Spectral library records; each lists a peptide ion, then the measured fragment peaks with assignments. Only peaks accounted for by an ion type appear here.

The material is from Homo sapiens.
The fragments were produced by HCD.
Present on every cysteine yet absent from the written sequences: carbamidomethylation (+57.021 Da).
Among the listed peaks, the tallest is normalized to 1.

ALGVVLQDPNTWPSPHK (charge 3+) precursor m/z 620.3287
110.0711, 0.183 [immonium H]
129.1022, 0.818 [y1-H2O]
130.0862, 0.145 [y1-NH3]
147.1128, 0.217 [y1]
157.0973, 0.178 [internal GV]
157.1337, 1.000 [a2]
159.0918, 0.457 [immonium W]
185.1285, 0.373 [b2]
185.1650, 0.274 [internal VL-CO]
212.1033, 0.116 [internal PN]
213.1597, 0.179 [internal VL]
216.0980, 0.246 [internal NT]
235.1184, 0.176 [internal PH]
242.1500, 0.723 [b3]
244.0926, 0.197 [internal QD]
256.1658, 0.295 [internal GVV]
284.1723, 0.142 [y2]
313.1510, 0.126 [internal PNT]
313.2234, 0.270 [a4]
341.2185, 0.206 [b4]
357.1773, 0.173 [internal LQD]
381.2246, 0.413 [y3]
419.2036, 0.106 [internal PSPH]
547.2982, 0.150 [y5-H2O]
565.3093, 0.734 [y5]
751.3866, 0.169 [y6]
1063.5317, 0.537 [y9]
1178.5597, 0.197 [y10]
Certainty: near certain